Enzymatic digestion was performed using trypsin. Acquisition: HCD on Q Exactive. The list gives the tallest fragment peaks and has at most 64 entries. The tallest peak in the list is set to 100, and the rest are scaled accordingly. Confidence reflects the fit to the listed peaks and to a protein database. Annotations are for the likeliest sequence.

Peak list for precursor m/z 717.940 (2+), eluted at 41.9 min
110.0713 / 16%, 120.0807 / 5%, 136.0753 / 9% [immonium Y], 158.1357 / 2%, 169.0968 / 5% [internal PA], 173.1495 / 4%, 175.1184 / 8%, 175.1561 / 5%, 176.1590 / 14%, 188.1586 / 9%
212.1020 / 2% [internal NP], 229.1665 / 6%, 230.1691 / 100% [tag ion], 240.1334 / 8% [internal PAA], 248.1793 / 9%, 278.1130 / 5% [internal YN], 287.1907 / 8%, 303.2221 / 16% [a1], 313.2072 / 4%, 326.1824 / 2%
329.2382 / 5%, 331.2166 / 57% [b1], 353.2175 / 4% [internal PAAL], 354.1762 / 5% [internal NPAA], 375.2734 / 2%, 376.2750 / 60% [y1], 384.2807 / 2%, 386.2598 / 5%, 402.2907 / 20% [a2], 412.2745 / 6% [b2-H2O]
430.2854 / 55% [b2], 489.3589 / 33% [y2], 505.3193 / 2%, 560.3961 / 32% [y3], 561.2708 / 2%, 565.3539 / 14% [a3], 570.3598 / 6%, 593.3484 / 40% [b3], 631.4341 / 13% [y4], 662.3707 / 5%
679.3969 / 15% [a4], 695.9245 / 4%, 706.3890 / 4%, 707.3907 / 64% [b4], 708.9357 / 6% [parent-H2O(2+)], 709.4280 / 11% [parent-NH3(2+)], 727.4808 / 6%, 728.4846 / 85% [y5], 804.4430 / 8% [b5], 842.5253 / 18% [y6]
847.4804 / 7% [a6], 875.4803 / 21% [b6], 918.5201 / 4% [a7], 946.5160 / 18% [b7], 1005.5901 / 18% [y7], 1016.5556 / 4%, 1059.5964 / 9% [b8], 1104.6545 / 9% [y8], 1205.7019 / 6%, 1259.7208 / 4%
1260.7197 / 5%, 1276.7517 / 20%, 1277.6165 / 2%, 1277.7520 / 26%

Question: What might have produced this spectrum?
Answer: [+229.1629]-TVYNPAALK[+229.1629]
Estimated confidence: very high

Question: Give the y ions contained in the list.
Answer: y1, y2, y3, y4, y5, y6, y7 and y8.

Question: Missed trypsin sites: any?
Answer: Zero.